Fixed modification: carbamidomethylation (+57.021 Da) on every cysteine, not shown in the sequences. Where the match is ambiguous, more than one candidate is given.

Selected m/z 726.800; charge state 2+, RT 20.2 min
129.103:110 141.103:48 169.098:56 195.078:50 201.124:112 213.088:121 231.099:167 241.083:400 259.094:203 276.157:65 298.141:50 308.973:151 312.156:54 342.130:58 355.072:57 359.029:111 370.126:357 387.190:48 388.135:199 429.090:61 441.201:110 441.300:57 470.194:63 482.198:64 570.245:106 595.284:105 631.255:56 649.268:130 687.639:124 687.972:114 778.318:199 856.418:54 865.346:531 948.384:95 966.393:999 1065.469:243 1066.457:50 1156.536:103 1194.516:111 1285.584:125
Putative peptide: EEEVTSEEDEEK, very high
PTMs: none | Molecular formula: C57H89N13O31 | Calculated monoisotopic mass: 1451.5787 Da | Explained intensity: 70% | Organism: Homo sapiens | Order taken from the database: E8-E10, E11-K12
Assigned peaks: 129.10 (y1-H2O), 201.12 (int(VT)), 231.10 (a2), 241.08 (b2-H2O), 259.09 (b2), 276.16 (y2), 370.13 (b3-H2O), 387.19 (y3-H2O), 388.14 (b3), 570.25 (b5-H2O), 631.26 (y5-H2O), 649.27 (y5), 778.32 (y6), 865.35 (y7), 948.38 (y8-H2O), 966.39 (y8), 1065.47 (y9), 1194.52 (y10)

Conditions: Sampled organism(s): Homo sapiens. The proteins had been digested by trypsin. Fragmentation method: HCD.